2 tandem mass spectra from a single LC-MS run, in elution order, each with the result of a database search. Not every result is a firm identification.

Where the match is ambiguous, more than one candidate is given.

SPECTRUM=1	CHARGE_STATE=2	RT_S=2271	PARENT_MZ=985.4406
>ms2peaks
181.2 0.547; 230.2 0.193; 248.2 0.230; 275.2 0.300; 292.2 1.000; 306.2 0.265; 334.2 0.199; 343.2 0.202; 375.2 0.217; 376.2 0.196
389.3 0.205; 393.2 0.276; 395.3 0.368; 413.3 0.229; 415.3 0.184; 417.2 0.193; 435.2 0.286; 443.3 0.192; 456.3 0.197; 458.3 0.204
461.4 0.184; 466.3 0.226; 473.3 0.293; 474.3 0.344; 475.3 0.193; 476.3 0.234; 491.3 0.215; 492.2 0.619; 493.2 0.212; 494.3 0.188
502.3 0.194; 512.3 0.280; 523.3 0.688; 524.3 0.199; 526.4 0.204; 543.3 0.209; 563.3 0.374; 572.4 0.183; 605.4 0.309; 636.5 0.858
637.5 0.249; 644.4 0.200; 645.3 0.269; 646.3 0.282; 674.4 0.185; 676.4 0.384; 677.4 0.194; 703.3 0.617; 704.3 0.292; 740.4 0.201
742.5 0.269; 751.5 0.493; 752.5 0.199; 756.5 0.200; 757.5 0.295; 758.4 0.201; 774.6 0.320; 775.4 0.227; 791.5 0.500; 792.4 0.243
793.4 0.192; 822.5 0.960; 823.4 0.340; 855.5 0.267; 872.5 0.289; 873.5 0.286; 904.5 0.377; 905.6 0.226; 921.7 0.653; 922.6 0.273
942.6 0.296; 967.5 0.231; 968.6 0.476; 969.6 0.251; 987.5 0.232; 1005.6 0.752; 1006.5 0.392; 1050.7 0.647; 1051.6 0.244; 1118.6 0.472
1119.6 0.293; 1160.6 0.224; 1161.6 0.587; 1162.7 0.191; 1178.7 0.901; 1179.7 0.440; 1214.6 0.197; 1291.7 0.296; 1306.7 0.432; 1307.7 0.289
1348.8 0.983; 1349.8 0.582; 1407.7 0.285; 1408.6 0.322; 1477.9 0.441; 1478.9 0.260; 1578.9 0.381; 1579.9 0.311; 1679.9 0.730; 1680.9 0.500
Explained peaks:
| m/z | ion |
|---|---|
| 248.2 | y2 |
| 491.3 | y5 |
| 605.4 | y6 |
| 676.4 | y7 |
| 791.5 | y8 |
| 904.5 | y9 |
| 1005.6 | y10 |
| 1118.6 | y11 |
| 1306.7 | y13 |
| 1407.7 | y14 |
| 306.2 | b2 |
| 435.2 | b3 |
| 492.2 | b4 |
| 563.3 | b5 |
| 230.2 | y2-H2O |
| 473.3 | y5-H2O |
| 987.5 | y10-H2O |
| 417.2 | b3-H2O |
| 646.3 | b6-H2O |
| 703.3 | b7-H2O |
| 474.3 | b4-H2O or y5-NH3 |
| 493.2 | b4 isotope |
| 677.4 | y7 isotope |
| 704.3 | b7-H2O isotope |
| 792.4 | y8 isotope |
| 905.6 | y9 isotope |
| 1006.5 | y10 isotope |
| 1119.6 | y11 isotope |
| 1307.7 | y13 isotope |
Candidate peptides:
1. (carb)-DFEGATGMITIDANGDATK | fair

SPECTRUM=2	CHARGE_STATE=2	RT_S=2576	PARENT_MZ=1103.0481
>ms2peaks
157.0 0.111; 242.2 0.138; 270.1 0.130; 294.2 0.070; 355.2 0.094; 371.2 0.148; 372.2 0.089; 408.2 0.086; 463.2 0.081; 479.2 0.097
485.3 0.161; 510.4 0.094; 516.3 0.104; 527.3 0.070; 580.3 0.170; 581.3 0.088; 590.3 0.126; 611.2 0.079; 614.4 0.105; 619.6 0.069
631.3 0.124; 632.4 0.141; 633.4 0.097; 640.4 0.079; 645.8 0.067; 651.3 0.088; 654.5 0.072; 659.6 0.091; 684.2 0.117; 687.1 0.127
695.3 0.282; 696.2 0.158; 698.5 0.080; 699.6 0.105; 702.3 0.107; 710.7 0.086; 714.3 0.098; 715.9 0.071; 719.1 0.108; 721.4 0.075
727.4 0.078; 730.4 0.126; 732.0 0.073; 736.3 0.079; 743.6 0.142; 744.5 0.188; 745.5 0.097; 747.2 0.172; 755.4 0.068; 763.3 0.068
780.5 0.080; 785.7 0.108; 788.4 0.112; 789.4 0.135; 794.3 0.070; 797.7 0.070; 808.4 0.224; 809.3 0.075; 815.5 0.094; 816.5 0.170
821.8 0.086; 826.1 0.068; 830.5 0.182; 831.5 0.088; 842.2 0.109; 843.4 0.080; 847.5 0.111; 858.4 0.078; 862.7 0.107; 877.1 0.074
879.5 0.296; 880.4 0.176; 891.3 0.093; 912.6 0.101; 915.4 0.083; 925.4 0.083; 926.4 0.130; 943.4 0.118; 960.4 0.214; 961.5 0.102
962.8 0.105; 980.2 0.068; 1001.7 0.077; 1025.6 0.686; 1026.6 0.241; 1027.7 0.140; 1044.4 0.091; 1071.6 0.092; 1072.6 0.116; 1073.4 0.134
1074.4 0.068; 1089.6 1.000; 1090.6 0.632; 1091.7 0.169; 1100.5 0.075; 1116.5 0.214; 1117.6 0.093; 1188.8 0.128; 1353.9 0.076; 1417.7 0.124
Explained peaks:
| m/z | ion |
|---|---|
| 294.2 | y2 |
| 408.2 | y3 |
| 479.2 | y4 |
| 580.3 | y5 |
| 695.3 | y6 |
| 808.4 | y7 |
| 879.5 | y8 |
| 1089.6 | y10 |
| 1188.8 | y11 |
| 1417.7 | y13 |
| 270.1 | b2 |
| 527.3 | b4 |
| 788.4 | b6 |
| 1116.5 | b9 |
| 1071.6 | y10-H2O |
| 1072.6 | y10-NH3 |
| 242.2 | a2 |
| 696.2 | y6 isotope |
| 809.3 | y7 isotope |
| 880.4 | y8 isotope |
| 1090.6 | y10 isotope |
| 1117.6 | b9 isotope |
Candidate peptides:
1. (carb)-ILQENFDNVPIALDTANM(ox)K | tentative
2. (carb)-LLQENFDNVPIALDTANM(ox)K | tentative

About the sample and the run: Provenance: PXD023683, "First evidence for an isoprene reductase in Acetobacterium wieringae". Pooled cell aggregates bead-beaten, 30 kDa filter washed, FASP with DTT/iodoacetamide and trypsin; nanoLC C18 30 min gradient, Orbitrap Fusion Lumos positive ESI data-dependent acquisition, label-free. Digestion of the proteins employed trypsin. How were the spectra acquired? On Orbitrap Fusion Lumos, using HCD. Expect fragment mass errors of up to 0.5 m/z.